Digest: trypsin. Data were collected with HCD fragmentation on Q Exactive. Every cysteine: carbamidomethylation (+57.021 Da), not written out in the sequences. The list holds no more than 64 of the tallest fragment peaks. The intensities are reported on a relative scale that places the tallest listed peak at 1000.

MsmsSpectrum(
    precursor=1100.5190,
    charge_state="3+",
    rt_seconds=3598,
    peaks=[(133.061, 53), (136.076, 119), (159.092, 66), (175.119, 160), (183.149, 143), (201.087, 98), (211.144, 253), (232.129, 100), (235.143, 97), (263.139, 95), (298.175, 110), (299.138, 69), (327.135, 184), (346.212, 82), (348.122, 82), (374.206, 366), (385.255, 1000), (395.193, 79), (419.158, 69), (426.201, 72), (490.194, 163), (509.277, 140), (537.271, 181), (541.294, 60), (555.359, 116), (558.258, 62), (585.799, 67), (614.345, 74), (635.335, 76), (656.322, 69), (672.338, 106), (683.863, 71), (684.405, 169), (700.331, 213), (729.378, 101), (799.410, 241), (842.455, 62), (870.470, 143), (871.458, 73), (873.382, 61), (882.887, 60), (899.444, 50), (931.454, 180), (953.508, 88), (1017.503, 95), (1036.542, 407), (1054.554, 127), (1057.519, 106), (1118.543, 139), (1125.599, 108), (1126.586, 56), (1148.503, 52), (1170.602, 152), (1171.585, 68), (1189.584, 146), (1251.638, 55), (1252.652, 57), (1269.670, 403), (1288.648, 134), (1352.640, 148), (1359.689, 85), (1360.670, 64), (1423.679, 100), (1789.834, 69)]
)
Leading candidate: AEM(ox)AAGNKPFDWGAAETLAYATM(ox)ADEGIPIR
Posterior probability: 99%
Alternative assignments: n/a
Modifications: oxidation on M3 and oxidation on M23; Precursor mass error: +2.3 ppm; Share of listed intensity explained: 40%; Cleavages seen: 15 of 30; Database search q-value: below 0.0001; Measured neutral mass: 3298.535 Da; Order not shown by the fragments: A1-E2, G6-D11, W12-L18, A24-D25, G27-I28, P29-I30
Peaks accounted for:
- immonium Y, 136.08
- immonium W, 159.09
- y1, 175.12
- b2, 201.09
- b3, 348.12
- y3, 385.26
- b4, 419.16
- b5, 490.19
- y5, 555.36
- y6, 684.41
- y8, 870.47
- b17-H2O++, 873.38
- y9-CH4SO, 953.51
- y9, 1017.50
- y10-CH4SO, 1054.55
- y10, 1118.54
- b11, 1148.50
- y11-H2O, 1171.59
- y11, 1189.58
- y12-CH4SO, 1288.65
- y12, 1352.64
- y13-CH4SO, 1359.69
- y13, 1423.68